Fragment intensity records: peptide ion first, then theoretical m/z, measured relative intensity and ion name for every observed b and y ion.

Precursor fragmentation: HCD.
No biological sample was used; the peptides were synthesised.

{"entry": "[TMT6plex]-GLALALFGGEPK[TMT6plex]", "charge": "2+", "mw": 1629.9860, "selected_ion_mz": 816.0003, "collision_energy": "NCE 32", "m_z": [287.192, 376.276, 400.276, 471.313, 473.328, 584.397, 602.371, 655.434, 659.393, 716.414, 768.518, 863.482, 915.586, 972.608, 976.567, 1029.629, 1047.604, 1158.672, 1160.688, 1231.725, 1344.809], "rel_int": [8, 4, 20, 34, 100, 37, 5, 47, 10, 34, 40, 33, 19, 7, 18, 6, 17, 28, 8, 6, 2], "ann": ["b1", "y1", "b2", "b3", "y2", "b4", "y3", "b5", "y4", "y5", "b6", "y6", "b7", "b8", "y7", "b9", "y8", "b10", "y9", "y10", "y11"]}

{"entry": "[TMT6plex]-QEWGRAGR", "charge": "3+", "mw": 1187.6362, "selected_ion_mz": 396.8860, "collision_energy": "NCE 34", "m_z": [175.119, 230.143, 232.140, 258.654, 303.178, 351.693, 358.229, 416.215, 443.740, 459.279, 487.271, 673.351, 730.372], "rel_int": [30, 4, 9, 5, 36, 93, 37, 12, 14, 19, 100, 7, 6], "ann": ["y1", "y4^2", "y2", "y5^2", "y3", "y6^2", "b1", "y7^2", "b5^2", "y4", "b2", "b3", "b4"]}

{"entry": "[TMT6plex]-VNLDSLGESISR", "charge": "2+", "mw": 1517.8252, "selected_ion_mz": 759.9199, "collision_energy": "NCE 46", "m_z": [175.119, 262.151, 329.239, 375.235, 443.282, 462.267, 556.366, 591.310, 648.331, 671.393, 758.425, 761.415, 848.447, 871.509, 928.530, 963.474, 1057.573, 1076.558, 1144.605, 1190.601, 1344.721], "rel_int": [100, 26, 63, 11, 75, 46, 22, 5, 11, 92, 58, 7, 53, 10, 17, 6, 7, 3, 2, 4, 2], "ann": ["y1", "y2", "b1", "y3", "b2", "y4", "b3", "y5", "y6", "b4", "b5", "y7", "y8", "b6", "b7", "y9", "b8", "y10", "b9", "y11", "b11"]}

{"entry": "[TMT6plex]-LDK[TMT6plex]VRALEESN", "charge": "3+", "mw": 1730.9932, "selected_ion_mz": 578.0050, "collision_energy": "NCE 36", "m_z": [133.061, 220.093, 408.273, 457.807, 458.281, 535.858, 637.867, 692.440, 695.380, 756.961, 800.477], "rel_int": [100, 38, 12, 12, 50, 12, 50, 50, 12, 88, 38], "ann": ["y1", "y2", "b3^2", "b4^2", "b2", "b5^2", "y9^2", "b8^2", "y10^2", "b9^2", "b10^2"]}

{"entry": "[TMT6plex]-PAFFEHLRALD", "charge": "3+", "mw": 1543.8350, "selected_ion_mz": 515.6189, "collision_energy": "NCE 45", "m_z": [134.045, 247.129, 362.709, 398.260, 474.267, 479.753, 536.295, 545.328, 587.351, 614.345, 692.397, 724.410, 821.440, 853.453, 1000.521], "rel_int": [3, 2, 5, 100, 14, 7, 5, 74, 28, 3, 22, 17, 14, 8, 4], "ann": ["y1", "y2", "y6^2", "b2", "y4", "b6^2", "b7^2", "b3", "y5", "b8^2", "b4", "y6", "b5", "y7", "y8"]}

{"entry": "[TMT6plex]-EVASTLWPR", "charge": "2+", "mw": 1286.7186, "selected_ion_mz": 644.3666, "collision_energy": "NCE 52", "m_z": [175.119, 272.172, 359.213, 458.281, 529.318, 571.335, 616.350, 672.383, 717.398, 759.415, 830.482, 929.520], "rel_int": [46, 42, 100, 62, 50, 4, 53, 3, 17, 2, 2, 2], "ann": ["y1", "y2", "b1", "b2", "b3", "y4", "b4", "y5", "b5", "y6", "b6", "y8"]}

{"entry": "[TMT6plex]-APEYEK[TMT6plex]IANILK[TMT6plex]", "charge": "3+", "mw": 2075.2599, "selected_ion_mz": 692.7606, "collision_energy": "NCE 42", "m_z": [301.207, 376.276, 398.260, 489.360, 527.303, 588.837, 602.444, 629.437, 645.379, 680.897, 690.366, 693.958, 716.487, 737.919, 775.490, 787.524, 794.461, 819.409, 840.011, 851.003, 888.537, 900.608], "rel_int": [100, 58, 4, 40, 21, 27, 17, 11, 12, 13, 7, 6, 21, 34, 11, 37, 9, 15, 4, 3, 37, 16], "ann": ["b1", "y1", "b2", "y2", "b3", "b6^2", "y3", "y7^2", "b7^2", "b8^2", "b4", "y8^2", "y4", "b9^2", "y9^2", "y5", "b10^2", "b5", "y10^2", "b11^2", "y11^2", "y6"]}

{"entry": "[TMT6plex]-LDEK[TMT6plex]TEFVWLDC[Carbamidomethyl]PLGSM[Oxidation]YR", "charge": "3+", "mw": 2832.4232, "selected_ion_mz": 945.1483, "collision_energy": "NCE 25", "m_z": [175.119, 343.254, 420.208, 458.281, 500.223, 523.318, 572.250, 587.324, 587.840, 629.271, 661.374, 707.318, 710.908, 803.948, 839.408, 860.490, 918.003, 998.018, 999.439, 1103.087, 1114.466, 1124.061, 1131.598, 1188.582, 1227.550, 1246.095, 1330.163, 1413.629, 1420.809, 1512.697, 1659.766], "rel_int": [7, 4, 4, 15, 4, 6, 3, 5, 30, 10, 26, 4, 77, 54, 29, 61, 100, 34, 51, 13, 33, 3, 5, 13, 18, 6, 4, 20, 8, 3, 4], "ann": ["y1", "b1", "y7^2", "b2", "y8^2", "b5^2", "y4", "b3", "b6^2", "y5", "b7^2", "y11^2", "b8^2", "b9^2", "y7", "b10^2", "b11^2", "b12^2", "y8", "b14^2", "y9", "y16^2", "b15^2", "y17^2", "y10", "y18^2", "b18^2", "y11", "b8", "y12", "y13"]}

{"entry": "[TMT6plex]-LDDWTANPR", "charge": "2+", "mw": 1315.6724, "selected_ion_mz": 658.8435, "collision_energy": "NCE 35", "m_z": [175.119, 272.172, 343.254, 386.215, 457.252, 458.281, 558.299, 573.308, 744.379, 759.387, 859.406, 860.435, 931.472, 974.433, 1045.515], "rel_int": [19, 40, 21, 8, 11, 42, 8, 100, 83, 17, 31, 24, 18, 16, 22], "ann": ["y1", "y2", "b1", "y3", "y4", "b2", "y5", "b3", "y6", "b4", "y7", "b5", "b6", "y8", "b7"]}

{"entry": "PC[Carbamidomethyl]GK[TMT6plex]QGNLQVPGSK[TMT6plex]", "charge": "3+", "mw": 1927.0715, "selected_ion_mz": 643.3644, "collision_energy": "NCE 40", "m_z": [258.091, 309.195, 315.112, 336.689, 376.276, 400.718, 429.229, 463.308, 486.250, 520.329, 542.792, 606.821, 617.382, 656.356, 672.370, 716.450, 800.429, 857.450, 971.493, 1084.577, 1212.636, 1311.704], "rel_int": [8, 9, 1, 7, 22, 5, 4, 8, 16, 21, 9, 5, 100, 1, 8, 9, 5, 3, 7, 3, 3, 2], "ann": ["b2", "y4^2", "b3", "b4^2", "y1", "b5^2", "b6^2", "y2", "b7^2", "y3", "b8^2", "b9^2", "y4", "b10^2", "b4", "y5", "b5", "b6", "b7", "b8", "b9", "b10"]}

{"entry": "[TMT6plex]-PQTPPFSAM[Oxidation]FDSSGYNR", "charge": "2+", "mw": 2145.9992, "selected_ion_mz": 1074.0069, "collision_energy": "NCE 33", "m_z": [175.119, 289.162, 455.282, 509.247, 556.329, 596.279, 683.311, 796.346, 798.338, 897.503, 945.406, 984.535, 1055.572, 1202.608, 1250.511, 1464.703, 1591.685], "rel_int": [11, 2, 49, 7, 100, 6, 79, 9, 5, 6, 5, 7, 9, 2, 2, 5, 8], "ann": ["y1", "y2", "b2", "y4", "b3", "y5", "y6", "y14^2", "y7", "b6", "y8", "b7", "b8", "b9", "y11", "b11", "y14"]}

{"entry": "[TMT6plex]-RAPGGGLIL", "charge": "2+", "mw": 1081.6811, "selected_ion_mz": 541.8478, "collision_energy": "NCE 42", "m_z": [132.102, 245.186, 306.195, 334.706, 363.216, 386.271, 415.292, 419.758, 457.308, 476.301, 611.383, 626.387, 668.404, 697.424, 725.426, 838.510, 951.594], "rel_int": [19, 25, 3, 6, 95, 29, 3, 100, 11, 23, 2, 5, 5, 17, 71, 65, 3], "ann": ["y1", "y2", "b4^2", "b5^2", "b6^2", "b1", "y4", "b7^2", "b2", "b8^2", "b4", "y7", "b5", "y8", "b6", "b7", "b8"]}

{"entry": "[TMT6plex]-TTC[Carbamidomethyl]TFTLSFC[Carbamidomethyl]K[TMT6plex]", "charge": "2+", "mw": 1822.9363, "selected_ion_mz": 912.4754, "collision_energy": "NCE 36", "m_z": [331.218, 376.276, 432.266, 536.306, 592.296, 683.375, 693.344, 770.407, 840.412, 883.491, 941.460, 984.539, 1054.544, 1131.607, 1141.576, 1232.655, 1288.645, 1392.685, 1448.675, 1493.733], "rel_int": [43, 45, 25, 56, 33, 52, 40, 100, 50, 54, 76, 57, 51, 37, 41, 27, 9, 24, 13, 30], "ann": ["b1", "y1", "b2", "y2", "b3", "y3", "b4", "y4", "b5", "y5", "b6", "y6", "b7", "y7", "b8", "y8", "b9", "y9", "b10", "y10"]}

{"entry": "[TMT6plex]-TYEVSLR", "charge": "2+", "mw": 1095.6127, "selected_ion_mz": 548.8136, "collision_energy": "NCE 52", "m_z": [175.119, 288.203, 331.218, 375.235, 474.303, 494.281, 603.346, 623.324, 722.392], "rel_int": [100, 11, 44, 8, 15, 37, 3, 67, 9], "ann": ["y1", "y2", "b1", "y3", "y4", "b2", "y5", "b3", "b4"]}